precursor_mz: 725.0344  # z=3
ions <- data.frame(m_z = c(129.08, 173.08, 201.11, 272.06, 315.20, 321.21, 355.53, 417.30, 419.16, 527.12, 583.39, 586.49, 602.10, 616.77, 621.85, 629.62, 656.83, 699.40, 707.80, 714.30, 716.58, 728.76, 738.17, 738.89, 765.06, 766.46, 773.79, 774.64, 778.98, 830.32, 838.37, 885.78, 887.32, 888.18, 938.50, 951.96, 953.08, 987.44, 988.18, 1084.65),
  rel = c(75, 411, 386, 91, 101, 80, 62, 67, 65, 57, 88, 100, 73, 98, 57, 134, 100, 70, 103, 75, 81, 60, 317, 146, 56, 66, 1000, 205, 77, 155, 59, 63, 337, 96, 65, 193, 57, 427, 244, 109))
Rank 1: SLAENIAYARPGASPEEIER
Est. probability: 99%
Formula: C93H149N27O33; Calculated mass: 2172.0811 Da; Error: +0.1 ppm; Share of listed intensity explained: 61%; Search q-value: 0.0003; Stretches of unproven order: S1-L2, A9-R10, G12-E17, I18-R20
Explained peaks:
- 173.08: a2
- 201.11: b2
- 272.06: b3
- 417.30: y3
- 656.83: y12++
- 699.40: b7
- 728.76: y13-H2O++
- 738.17: y13++
- 773.79: y14++
- 830.32: y15++
- 887.32: y16++
- 951.96: y17++
- 987.44: y9
- 1084.65: y10

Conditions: Sample source (organism): Methylorubrum extorquens PA1. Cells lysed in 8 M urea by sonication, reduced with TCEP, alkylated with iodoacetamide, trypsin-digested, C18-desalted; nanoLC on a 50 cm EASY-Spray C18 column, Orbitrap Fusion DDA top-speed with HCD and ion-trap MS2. Conditions of this sample: strain: PA1; material: bacterial cells. For digestion, trypsin was used. Instrument = Orbitrap Fusion; fragmentation = HCD. Expect fragment mass errors of up to 0.5 m/z.